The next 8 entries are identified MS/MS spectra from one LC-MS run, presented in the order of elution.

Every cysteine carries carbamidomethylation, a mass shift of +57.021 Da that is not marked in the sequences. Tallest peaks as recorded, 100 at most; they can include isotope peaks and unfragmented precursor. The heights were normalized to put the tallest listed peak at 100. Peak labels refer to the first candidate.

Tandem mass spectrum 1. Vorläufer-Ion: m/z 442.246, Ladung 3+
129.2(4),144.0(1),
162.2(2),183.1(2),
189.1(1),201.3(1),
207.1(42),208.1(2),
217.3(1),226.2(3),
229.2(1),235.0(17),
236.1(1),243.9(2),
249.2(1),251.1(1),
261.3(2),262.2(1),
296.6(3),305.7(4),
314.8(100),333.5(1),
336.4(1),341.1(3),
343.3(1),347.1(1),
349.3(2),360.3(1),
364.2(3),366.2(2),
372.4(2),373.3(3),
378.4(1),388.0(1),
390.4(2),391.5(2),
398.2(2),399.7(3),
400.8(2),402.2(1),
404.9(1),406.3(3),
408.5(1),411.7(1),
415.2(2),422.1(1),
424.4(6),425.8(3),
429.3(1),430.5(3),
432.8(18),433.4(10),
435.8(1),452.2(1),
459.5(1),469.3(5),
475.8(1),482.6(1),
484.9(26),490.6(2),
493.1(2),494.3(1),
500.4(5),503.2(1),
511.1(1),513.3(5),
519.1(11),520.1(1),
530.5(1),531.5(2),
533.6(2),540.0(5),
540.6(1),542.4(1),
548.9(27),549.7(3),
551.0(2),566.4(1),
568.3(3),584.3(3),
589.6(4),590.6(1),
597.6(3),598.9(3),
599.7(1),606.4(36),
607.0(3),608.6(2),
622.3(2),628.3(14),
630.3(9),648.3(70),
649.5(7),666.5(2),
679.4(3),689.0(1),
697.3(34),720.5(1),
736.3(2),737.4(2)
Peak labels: [(628.3, "y5"), (314.8, "y5^2"), (484.9, "y9^2"), (548.9, "y10^2 +K"), (606.4, "y11^2 +D"), (697.3, "b7"), (513.3, "y4-H2O")]
Match: IDKPGADPERVK (0.99)
Molecular formula: C57H97N17O19
Order taken from the database: P4-D7, P8-K12

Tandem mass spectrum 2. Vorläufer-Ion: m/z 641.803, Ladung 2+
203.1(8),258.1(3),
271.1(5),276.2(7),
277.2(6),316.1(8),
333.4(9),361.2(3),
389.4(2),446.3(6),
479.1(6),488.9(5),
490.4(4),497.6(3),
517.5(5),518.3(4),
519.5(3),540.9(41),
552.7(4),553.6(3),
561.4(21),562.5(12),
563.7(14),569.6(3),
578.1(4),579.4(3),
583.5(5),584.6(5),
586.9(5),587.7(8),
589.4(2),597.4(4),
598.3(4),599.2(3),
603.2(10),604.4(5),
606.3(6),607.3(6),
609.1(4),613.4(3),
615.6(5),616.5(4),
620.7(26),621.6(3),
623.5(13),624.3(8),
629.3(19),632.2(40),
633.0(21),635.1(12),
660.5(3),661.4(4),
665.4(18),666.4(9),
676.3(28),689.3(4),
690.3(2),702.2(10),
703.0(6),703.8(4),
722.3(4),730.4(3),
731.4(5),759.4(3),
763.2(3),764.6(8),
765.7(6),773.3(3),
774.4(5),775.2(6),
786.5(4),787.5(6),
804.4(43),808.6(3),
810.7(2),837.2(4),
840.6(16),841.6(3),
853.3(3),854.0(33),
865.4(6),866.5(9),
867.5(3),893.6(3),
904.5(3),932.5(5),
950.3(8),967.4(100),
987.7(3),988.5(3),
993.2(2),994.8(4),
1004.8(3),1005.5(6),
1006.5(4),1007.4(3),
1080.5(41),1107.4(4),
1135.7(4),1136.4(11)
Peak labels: [(276.2, "y2 +EK"), (333.4, "y3 +G"), (446.3, "y4 +L"), (561.4, "y5 +D"), (676.3, "y6 +D"), (804.4, "y7 +Q"), (967.4, "y8 +Y"), (1080.5, "y9 +I"), (540.9, "y9^2"), (203.1, "b2 +AM"), (316.1, "b3 +I"), (479.1, "b4 +Y"), (607.3, "b5 +Q"), (722.3, "b6 +D"), (950.3, "b8 +DL"), (1136.4, "b10 +GE"), (258.1, "y2-H2O"), (932.5, "b8-H2O")]
Match: AMIYQDDLGEK (0.99)
Molecular formula: C55H87N13O20S
Order taken from the database: A1-M2

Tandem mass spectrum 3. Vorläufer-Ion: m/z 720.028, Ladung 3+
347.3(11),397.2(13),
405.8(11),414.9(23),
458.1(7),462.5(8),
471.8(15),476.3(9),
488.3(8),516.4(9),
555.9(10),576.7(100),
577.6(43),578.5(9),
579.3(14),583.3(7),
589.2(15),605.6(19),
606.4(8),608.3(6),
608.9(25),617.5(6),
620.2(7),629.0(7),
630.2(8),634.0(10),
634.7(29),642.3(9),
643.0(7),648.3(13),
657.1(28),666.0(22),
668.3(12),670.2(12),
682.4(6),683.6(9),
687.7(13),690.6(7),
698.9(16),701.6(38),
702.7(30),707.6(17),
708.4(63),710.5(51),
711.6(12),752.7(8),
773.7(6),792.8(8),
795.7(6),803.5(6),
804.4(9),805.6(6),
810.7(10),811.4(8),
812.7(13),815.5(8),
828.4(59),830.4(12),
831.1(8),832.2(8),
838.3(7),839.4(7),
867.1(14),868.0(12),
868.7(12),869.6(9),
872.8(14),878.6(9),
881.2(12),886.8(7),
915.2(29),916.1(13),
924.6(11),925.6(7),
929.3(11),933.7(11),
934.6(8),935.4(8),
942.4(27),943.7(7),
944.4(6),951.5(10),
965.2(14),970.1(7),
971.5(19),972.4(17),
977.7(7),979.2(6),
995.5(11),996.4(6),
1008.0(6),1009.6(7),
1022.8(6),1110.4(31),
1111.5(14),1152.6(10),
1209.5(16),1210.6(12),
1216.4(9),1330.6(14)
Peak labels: [(516.4, "y4"), (630.2, "y5 +N"), (828.4, "y7 +PT"), (414.9, "y7^2"), (942.4, "y8 +N"), (471.8, "y8^2"), (687.7, "y12^2"), (881.2, "y16^2"), (397.2, "b4"), (1216.4, "b12"), (608.9, "b12^2"), (1330.6, "b13 +N"), (666.0, "b13^2"), (935.4, "b18^2"), (811.4, "y7-NH3")]
Match: LGIINGDTGNNFNPTNNINR (0.90)
Molecular formula: C90H144N30O32
Order taken from the database: L1-I4, N5-T8, G9-F12, P14-T15, N17-I18, N19-R20

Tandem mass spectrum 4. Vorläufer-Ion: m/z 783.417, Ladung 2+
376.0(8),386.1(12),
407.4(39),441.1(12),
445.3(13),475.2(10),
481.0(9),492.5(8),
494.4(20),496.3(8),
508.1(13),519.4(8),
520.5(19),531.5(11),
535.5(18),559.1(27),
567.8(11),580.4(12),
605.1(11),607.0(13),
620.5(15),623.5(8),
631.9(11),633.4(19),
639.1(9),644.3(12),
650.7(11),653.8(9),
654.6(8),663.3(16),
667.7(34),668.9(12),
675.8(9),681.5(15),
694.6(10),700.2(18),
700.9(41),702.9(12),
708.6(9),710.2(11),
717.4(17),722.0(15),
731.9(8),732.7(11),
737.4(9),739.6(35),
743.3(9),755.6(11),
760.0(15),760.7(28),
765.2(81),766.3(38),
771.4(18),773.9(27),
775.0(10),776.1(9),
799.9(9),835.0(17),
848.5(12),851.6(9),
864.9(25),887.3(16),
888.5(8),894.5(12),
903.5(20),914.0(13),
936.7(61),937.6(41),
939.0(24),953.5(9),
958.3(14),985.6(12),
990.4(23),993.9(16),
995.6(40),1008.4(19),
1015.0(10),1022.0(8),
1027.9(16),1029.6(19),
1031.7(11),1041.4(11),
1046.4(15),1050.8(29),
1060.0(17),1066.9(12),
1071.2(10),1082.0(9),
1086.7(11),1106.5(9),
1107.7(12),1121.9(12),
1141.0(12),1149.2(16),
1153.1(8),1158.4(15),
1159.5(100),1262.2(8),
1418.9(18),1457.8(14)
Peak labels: [(407.4, "y3 +MEK"), (520.5, "y4 +I"), (633.4, "y5 +L"), (903.5, "y8 +NGV"), (990.4, "y9 +S"), (663.3, "b6"), (1159.5, "b11"), (1029.6, "b10-NH3")]
Match: GLELYSNGVLIMEK (0.99)
Molecular formula: C70H116N16O22S
Order taken from the database: G1-Y5, N7-V9, M12-K14

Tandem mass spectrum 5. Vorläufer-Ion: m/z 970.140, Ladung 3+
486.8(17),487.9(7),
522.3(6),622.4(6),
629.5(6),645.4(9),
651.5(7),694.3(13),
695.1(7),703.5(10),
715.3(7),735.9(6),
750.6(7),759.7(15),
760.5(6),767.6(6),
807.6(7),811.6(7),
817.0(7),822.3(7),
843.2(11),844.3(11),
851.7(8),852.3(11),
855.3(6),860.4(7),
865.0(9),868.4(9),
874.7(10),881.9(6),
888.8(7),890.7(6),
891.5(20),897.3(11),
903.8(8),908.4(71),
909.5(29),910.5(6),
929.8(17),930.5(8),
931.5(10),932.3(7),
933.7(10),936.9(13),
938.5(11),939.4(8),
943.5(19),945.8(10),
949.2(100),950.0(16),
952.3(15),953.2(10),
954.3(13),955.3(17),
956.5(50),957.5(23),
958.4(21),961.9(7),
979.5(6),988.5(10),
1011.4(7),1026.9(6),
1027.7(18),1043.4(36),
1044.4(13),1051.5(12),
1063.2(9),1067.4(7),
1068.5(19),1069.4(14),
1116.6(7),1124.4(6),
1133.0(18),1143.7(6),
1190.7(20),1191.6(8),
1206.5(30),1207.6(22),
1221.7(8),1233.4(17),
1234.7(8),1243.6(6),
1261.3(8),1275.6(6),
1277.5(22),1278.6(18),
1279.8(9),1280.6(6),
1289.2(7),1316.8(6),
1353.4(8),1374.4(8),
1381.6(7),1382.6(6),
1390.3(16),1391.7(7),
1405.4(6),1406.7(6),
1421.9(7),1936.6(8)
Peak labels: [(715.3, "y6"), (486.8, "y8^2 +PC"), (1043.4, "y9 +A"), (522.3, "y9^2"), (1206.5, "y10 +Y"), (1277.5, "y11 +A"), (929.8, "y17^2"), (1068.5, "y19^2 +YD"), (1133.0, "y20^2 +K"), (1353.4, "y24^2"), (645.4, "b6"), (1051.5, "b9 +KYD"), (1405.4, "b13"), (703.5, "b13^2"), (759.7, "b14^2 +I"), (933.7, "b17^2 +IAY"), (1381.6, "b25^2"), (954.3, "y8-H2O"), (955.3, "y8-NH3"), (1275.6, "b12-NH3"), (694.3, "b13-H2O^2"), (908.4, "a8"), (852.3, "y15^2 or b16^2"), (1044.4, "y9 13C"), (1207.6, "y10 13C"), (1278.6, "y11 13C")]
Match: AMLEAEKYDGPSLIIAYAPCINHGM[+15.9949]K (0.99)
Molecular formula: C128H202N32O39S3
Order taken from the database: A1-M2, L3-E6, Y8-D9, G10-L13, P19-C20, I21-M25

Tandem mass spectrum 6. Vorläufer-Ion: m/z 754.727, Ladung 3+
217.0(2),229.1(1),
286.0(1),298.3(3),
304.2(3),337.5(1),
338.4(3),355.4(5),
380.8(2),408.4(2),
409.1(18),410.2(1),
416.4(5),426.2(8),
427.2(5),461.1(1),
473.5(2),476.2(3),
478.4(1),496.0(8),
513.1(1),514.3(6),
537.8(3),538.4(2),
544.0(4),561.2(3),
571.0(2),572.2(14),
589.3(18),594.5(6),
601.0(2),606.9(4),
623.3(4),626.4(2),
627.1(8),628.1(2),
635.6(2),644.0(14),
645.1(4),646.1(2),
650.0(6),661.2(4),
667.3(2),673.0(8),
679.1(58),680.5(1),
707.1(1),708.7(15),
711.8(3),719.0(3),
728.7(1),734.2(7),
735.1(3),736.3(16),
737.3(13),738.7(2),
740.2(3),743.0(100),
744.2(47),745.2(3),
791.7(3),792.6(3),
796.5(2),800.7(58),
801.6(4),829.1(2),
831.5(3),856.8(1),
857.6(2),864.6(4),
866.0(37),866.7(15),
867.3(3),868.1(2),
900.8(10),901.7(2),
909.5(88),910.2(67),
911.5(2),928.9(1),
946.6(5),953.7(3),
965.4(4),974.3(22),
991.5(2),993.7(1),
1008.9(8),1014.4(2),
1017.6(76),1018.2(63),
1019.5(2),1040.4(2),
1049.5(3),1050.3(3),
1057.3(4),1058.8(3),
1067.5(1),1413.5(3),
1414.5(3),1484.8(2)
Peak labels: [(380.8, "y6^2"), (831.5, "y7 +A"), (416.4, "y7^2"), (946.6, "y8 +D"), (594.5, "y10^2 +LK"), (644.0, "y11^2 +V"), (708.7, "y12^2 +E"), (800.7, "y14^2 +LA"), (866.0, "y15^2 +M"), (909.5, "y16^2 +S"), (974.3, "y17^2 +E"), (1017.6, "y18^2 +S"), (679.1, "y18^3"), (900.8, "y16-H2O^2"), (514.3, "b5-H2O"), (1484.8, "b14-H2O"), (743.0, "b14-H2O^2"), (673.0, "y18-H2O^3 or y18-NH3^3")]
Match: EVSESMLAEVLKDANELKEK (0.99)
Molecular formula: C96H164N24O36S
Order taken from the database: E1-V2, L7-A8, L11-K12, N15-K20

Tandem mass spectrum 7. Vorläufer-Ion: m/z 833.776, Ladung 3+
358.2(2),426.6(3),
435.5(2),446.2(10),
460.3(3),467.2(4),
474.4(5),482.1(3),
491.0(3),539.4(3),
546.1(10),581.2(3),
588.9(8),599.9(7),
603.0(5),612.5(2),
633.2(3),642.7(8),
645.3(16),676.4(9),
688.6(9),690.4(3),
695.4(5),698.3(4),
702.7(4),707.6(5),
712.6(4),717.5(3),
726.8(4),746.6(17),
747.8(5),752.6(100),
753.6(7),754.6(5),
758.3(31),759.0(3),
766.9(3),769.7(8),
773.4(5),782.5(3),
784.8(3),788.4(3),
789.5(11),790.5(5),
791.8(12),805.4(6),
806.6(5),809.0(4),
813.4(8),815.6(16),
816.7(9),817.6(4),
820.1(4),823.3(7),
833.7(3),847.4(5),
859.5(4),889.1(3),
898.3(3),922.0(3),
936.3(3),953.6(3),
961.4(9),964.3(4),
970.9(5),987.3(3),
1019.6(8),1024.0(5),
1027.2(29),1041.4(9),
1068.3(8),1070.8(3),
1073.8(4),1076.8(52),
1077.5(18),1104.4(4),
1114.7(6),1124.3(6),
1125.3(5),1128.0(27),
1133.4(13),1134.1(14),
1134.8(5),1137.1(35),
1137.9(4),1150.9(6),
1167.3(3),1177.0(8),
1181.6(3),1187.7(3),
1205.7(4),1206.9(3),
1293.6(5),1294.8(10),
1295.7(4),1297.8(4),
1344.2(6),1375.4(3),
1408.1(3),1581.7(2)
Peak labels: [(446.2, "y4"), (1205.7, "y11"), (789.5, "y15^2"), (961.4, "y18^2 +DEV"), (1137.1, "y22^2"), (1181.6, "b12"), (1294.8, "b13 +I"), (791.8, "b16^2 +GTE"), (1076.8, "b21^2"), (1134.1, "b22^2 +I"), (1177.0, "b23^2 +S"), (1187.7, "y11-H2O"), (1019.6, "b10-H2O"), (676.4, "b14^2 or b7-H2O"), (688.6, "y6 or y13^2"), (1295.7, "b13 13C")]
Match: LIPAALDEVDSGIGTETEEIVISK (0.90)
Molecular formula: C109H183N25O41
Order taken from the database: P3-L6, D7-V9, D10-G12, G14-E16, T17-I20

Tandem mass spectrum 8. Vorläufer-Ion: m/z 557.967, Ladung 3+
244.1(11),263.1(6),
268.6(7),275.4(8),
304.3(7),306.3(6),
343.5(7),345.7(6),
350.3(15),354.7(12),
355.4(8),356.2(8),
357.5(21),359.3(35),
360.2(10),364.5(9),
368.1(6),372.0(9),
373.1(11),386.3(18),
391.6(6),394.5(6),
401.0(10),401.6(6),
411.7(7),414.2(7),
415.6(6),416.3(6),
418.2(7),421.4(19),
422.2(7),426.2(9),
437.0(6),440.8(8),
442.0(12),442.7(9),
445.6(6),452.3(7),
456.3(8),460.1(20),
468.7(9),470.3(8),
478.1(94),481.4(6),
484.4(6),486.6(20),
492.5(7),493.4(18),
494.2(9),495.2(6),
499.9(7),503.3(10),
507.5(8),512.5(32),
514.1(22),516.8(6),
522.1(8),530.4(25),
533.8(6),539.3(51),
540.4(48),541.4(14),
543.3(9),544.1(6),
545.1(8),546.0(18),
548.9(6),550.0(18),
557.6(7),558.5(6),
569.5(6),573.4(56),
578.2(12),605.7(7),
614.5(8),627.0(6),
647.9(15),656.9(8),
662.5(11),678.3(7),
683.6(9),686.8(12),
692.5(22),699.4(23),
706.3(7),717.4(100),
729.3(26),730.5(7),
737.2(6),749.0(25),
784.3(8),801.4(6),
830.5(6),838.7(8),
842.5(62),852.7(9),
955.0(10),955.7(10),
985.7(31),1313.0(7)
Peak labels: [(717.4, "y6"), (359.3, "y6^2"), (830.5, "y7 +I"), (729.3, "b7"), (842.5, "b8 +I"), (478.1, "b9^2 +I"), (656.9, "b12^2 +PFL"), (244.1, "y2-NH3"), (456.3, "y4-NH3"), (699.4, "y6-H2O"), (647.9, "b12-H2O^2")]
Match: CGDIDPAIIPFLVNK (0.90)
Molecular formula: C76H122N18O22S
Order taken from the database: C1-A7, P10-L12, V13-K15

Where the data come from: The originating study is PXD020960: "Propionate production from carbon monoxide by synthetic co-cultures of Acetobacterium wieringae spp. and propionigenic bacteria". The study covers Acetobacterium wieringae and Anaerotignum neopropionicum DSM 3847. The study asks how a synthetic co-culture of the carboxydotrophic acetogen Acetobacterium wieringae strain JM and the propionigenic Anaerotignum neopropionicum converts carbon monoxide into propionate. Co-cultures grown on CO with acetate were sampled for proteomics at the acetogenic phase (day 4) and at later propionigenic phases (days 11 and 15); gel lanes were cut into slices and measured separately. Sample details: strain: Acetobacterium wieringae strain JM + Anaerotignum neopropionicum DSM 3847; material: cell pellet; treatment: carbon monoxide with 20 mM acetate; medium: basal medium with 1 mM formate, 0.1 g/L yeast extract, 20 mM acetate, CO/N2/CO2 (50:30:20) headspace; time: day 4; extract: SDS lysate, in-gel trypsin digest; fraction: gel slice 1. The enzyme used for digestion was trypsin. Setup: LTQ Orbitrap, CID. Fragments were measured at unit resolution, so match them within 0.5 m/z.